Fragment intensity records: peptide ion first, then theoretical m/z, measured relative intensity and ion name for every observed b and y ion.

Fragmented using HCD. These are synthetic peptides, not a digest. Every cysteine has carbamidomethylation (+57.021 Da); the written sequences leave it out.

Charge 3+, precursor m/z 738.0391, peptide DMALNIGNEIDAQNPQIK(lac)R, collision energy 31
175.119 [24] <y(1)>
247.075 [51] <b(2)>
318.112 [51] <b(3)>
357.219 [23] <y(5)^2>
375.235 [15] <y(2)>
431.196 [46] <b(4)>
488.319 [15] <y(3)>
513.788 [1] <y(8)^2>
545.239 [14] <b(5)>
616.378 [5] <y(4)>
713.430 [100] <y(5)>
749.386 [3] <y(12)^2>
827.473 [31] <y(6)>
834.439 [2] <y(14)^2>
891.461 [1] <y(15)^2>
955.532 [19] <y(7)>
958.430 [10] <b(9)>
1019.499 [1] <b(18)^2>
1026.569 [8] <y(8)>
1071.514 [3] <b(10)>
1141.596 [19] <y(9)>
1186.541 [2] <b(11)>
1254.680 [3] <y(10)>
1257.578 [2] <b(12)>
1554.787 [1] <y(13)>

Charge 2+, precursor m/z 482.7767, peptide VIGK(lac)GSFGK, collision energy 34
147.113 [13] <y(1)>
204.134 [11] <y(2)>
213.160 [17] <b(2)>
270.181 [1] <b(3)>
348.190 [4] <y(6)^2>
351.203 [18] <y(3)>
433.243 [7] <y(8)^2>
438.235 [12] <y(4)>
495.256 [36] <y(5)>
695.372 [9] <y(6)>
752.394 [100] <y(7)>
865.478 [29] <y(8)>

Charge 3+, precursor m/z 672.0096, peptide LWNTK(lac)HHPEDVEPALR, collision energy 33
175.119 [20] <y(1)>
228.650 [2] <y(4)^2>
288.203 [2] <y(2)>
300.171 [18] <b(2)>
414.214 [3] <b(3)>
456.293 [35] <y(4)>
495.251 [2] <b(7)^2>
513.267 [18] <y(9)^2>
515.261 [2] <b(4)>
581.796 [10] <y(10)^2>
585.336 [9] <y(5)>
608.299 [1] <b(9)^2>
650.326 [9] <y(11)^2>
665.812 [3] <b(10)^2>
684.404 [18] <y(6)>
750.384 [10] <y(12)^2>
779.868 [4] <b(12)^2>
799.431 [14] <y(7)>
800.908 [18] <y(13)^2>
852.436 [3] <b(6)>
857.929 [61] <y(14)^2>
863.913 [4] <b(14)^2>
928.473 [9] <y(8)>
950.969 [16] <y(15)^2>
989.495 [7] <b(7)>
1025.526 [100] <y(9)>
1162.585 [28] <y(10)>
1299.644 [6] <y(11)>

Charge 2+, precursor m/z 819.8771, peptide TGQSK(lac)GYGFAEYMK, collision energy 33
147.113 [32] <y(1)>
159.076 [18] <b(2)>
278.153 [27] <y(2)>
287.135 [17] <b(3)>
374.167 [13] <b(4)>
441.217 [32] <y(3)>
570.259 [18] <y(4)>
574.283 [5] <b(5)>
633.297 [4] <y(10)^2>
641.296 [24] <y(5)>
788.365 [13] <y(6)>
845.386 [48] <y(7)>
1008.450 [26] <y(8)>
1065.471 [100] <y(9)>
1265.587 [32] <y(10)>
1352.619 [40] <y(11)>

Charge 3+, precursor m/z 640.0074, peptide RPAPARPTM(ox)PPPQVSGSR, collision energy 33
160.090 [2] <y(3)^2>
175.119 [24] <y(1)>
254.161 [4] <b(2)>
262.151 [3] <y(2)>
319.172 [3] <y(3)>
325.198 [33] <b(3)>
365.696 [5] <y(7)^2>
406.204 [6] <y(4)>
414.222 [20] <y(8)^2>
424.248 [4] <b(8)^2>
462.749 [42] <y(9)^2>
493.288 [8] <b(5)>
497.766 [26] <b(9)^2>
505.273 [4] <y(5)>
536.266 [3] <y(10)^2>
546.293 [1] <b(10)^2>
649.389 [3] <b(6)>
707.375 [19] <b(13)^2>
730.384 [28] <y(7)>
748.886 [2] <y(14)^2>
756.909 [11] <b(14)^2>
797.412 [21] <y(15)^2>
800.425 [6] <b(15)^2>
827.437 [39] <y(8)>
828.936 [8] <b(16)^2>
832.930 [11] <y(16)^2>
872.452 [13] <b(17)^2>
881.457 [100] <y(17)^2>
924.490 [87] <y(9)>
1071.525 [3] <y(10)>
1269.626 [7] <y(12)>

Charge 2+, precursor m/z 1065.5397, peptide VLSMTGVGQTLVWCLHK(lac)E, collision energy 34
213.160 [62] <b(2)>
300.192 [32] <b(3)>
348.177 [37] <y(2)>
485.235 [100] <y(3)>
598.320 [26] <y(4)>

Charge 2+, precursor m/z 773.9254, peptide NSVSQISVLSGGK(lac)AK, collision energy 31
147.113 [6] <y(1)>
202.082 [36] <b(2)>
218.150 [11] <y(2)>
301.151 [48] <b(3)>
388.183 [11] <b(4)>
416.250 [1] <y(8)^2>
418.266 [5] <y(3)>
475.287 [6] <y(4)>
516.241 [5] <b(5)>
516.308 [1] <y(10)^2>
532.309 [20] <y(5)>
580.338 [1] <y(11)^2>
619.341 [52] <y(6)>
629.325 [11] <b(6)>
665.354 [1] <b(13)^2>
673.388 [1] <y(13)^2>
716.357 [3] <b(7)>
732.425 [49] <y(7)>
815.426 [1] <b(8)>
831.493 [15] <y(8)>
918.525 [100] <y(9)>
928.510 [1] <b(9)>
1031.609 [40] <y(10)>
1072.563 [1] <b(11)>
1159.668 [14] <y(11)>
1246.700 [38] <y(12)>
1345.769 [6] <y(13)>

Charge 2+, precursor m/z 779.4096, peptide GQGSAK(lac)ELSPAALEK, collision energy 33
147.113 [60] <y(1)>
186.087 [59] <b(2)>
243.109 [9] <b(3)>
276.155 [27] <y(2)>
389.239 [32] <y(3)>
460.277 [20] <y(4)>
628.366 [100] <y(6)>
715.398 [83] <y(7)>
828.483 [91] <y(8)>
957.525 [87] <y(9)>
1157.641 [69] <y(10)>
1228.678 [41] <y(11)>
1315.710 [12] <y(12)>
1372.732 [43] <y(13)>

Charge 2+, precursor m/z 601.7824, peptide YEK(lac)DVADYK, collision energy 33
147.113 [100] <y(1)>
293.113 [29] <b(2)>
310.176 [69] <y(2)>
425.203 [19] <y(3)>
455.729 [4] <y(7)^2>
493.229 [11] <b(3)>
496.240 [21] <y(4)>
595.309 [19] <y(5)>
608.256 [9] <b(4)>
710.336 [34] <y(6)>
893.389 [13] <b(7)>
910.452 [46] <y(7)>
1039.494 [21] <y(8)>

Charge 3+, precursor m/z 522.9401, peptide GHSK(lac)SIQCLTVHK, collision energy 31
147.113 [38] <y(1)>
195.088 [64] <b(2)>
241.622 [11] <b(4)^2>
282.120 [8] <b(3)>
284.172 [100] <y(2)>
285.138 [37] <b(5)^2>
341.680 [10] <b(6)^2>
383.240 [29] <y(3)>
405.709 [13] <b(7)^2>
482.236 [32] <b(4)>
484.288 [67] <y(4)>
569.268 [90] <b(5)>
592.790 [1] <b(10)^2>
597.372 [50] <y(5)>
682.352 [58] <b(6)>
710.854 [58] <b(12)^2>
757.403 [1] <y(6)>
810.410 [28] <b(7)>
1083.525 [1] <b(9)>

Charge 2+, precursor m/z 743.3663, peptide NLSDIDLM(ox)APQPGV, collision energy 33
118.086 [1] <y(1)>
175.108 [6] <y(2)>
228.134 [14] <b(2)>
272.160 [100] <y(3)>
315.166 [3] <b(3)>
400.219 [1] <y(4)>
430.193 [9] <b(4)>
497.272 [8] <y(5)>
543.277 [3] <b(5)>
568.309 [6] <y(6)>
658.304 [6] <b(6)>
715.344 [1] <y(7)>
771.388 [3] <b(7)>
918.424 [4] <b(8)>
989.461 [5] <b(9)>

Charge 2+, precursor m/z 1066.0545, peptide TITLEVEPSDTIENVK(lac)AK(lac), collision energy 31
215.139 [46] <b(2)>
316.187 [32] <b(3)>
429.271 [13] <b(4)>
558.313 [39] <b(5)>
657.382 [7] <b(6)>
673.346 [10] <y(11)^2>
703.398 [2] <y(5)>
737.867 [5] <y(12)^2>
786.424 [6] <b(7)>
832.441 [16] <y(6)>
921.473 [4] <b(16)^2>
945.525 [8] <y(7)>
970.509 [2] <b(9)>
1046.573 [8] <y(8)>
1161.600 [2] <y(9)>
1186.584 [10] <b(11)>
1299.668 [2] <b(12)>
1345.685 [100] <y(11)>
1474.727 [35] <y(12)>
1573.796 [17] <y(13)>
1702.838 [8] <y(14)>